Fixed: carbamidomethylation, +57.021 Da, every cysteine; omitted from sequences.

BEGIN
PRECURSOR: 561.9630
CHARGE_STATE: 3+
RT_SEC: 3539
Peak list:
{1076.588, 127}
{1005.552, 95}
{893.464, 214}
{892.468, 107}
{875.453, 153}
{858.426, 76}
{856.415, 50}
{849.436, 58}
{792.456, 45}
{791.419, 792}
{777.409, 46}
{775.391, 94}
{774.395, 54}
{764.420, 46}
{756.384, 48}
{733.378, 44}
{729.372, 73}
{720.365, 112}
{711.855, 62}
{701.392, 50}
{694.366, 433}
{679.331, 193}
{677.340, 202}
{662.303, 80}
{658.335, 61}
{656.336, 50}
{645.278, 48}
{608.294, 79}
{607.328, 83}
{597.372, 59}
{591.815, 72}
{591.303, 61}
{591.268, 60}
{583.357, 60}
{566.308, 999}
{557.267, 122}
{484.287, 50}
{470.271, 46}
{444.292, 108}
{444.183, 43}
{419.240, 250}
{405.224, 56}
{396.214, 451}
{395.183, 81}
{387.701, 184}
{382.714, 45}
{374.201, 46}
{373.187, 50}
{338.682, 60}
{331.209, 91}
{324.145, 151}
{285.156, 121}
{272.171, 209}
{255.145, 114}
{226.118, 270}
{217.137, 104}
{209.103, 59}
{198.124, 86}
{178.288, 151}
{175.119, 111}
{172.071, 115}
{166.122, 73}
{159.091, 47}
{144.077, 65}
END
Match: NGLWHALTPQFFPR
Estimated confidence: secure
Not ruled out: none
PTMs: none; Intensity explained: 71%; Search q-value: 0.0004
Assignments: 144.077 (a2+); 159.091 (Imm-W); 172.071 (b2+); 175.119 (y1+); 198.124 (internal-PQ-CO); 209.103 (internal-HA); 226.118 (internal-PQ); 255.145 (y2-NH3+); 272.171 (y2+); 285.156 (b3+); 324.145 (internal-WH); 373.187 (internal-PQF); 395.183 (internal-WHA); 396.214 (y6++); 419.240 (y3+); 566.308 (y4+); 591.268 (b5-NH3+); 607.328 (y10++); 608.294 (b5+); 662.303 (b6-NH3+); 677.340 (y5-NH3+); 679.331 (b6+); 694.366 (y5+); 775.391 (b7-NH3+); 791.419 (y6+); 875.453 (b8-H2O+); 892.468 (y7+); 893.464 (b8+); 1005.552 (y8+); 1076.588 (y9+)

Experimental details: The specimen is from Escherichia coli. Recorded for this sample: run type: fraction series; strain: K12; material: affinity pull-down eluate from cell lysate; genotype: SPA-tagged yacL; treatment: anti-FLAG pull-down, bait YacL; extract: sulfo-SDA crosslinked tryptic peptides, peptide size exclusion fraction; fraction: SEC fraction 09. Digestion enzyme: trypsin. Acquisition instrument: Orbitrap Fusion Lumos.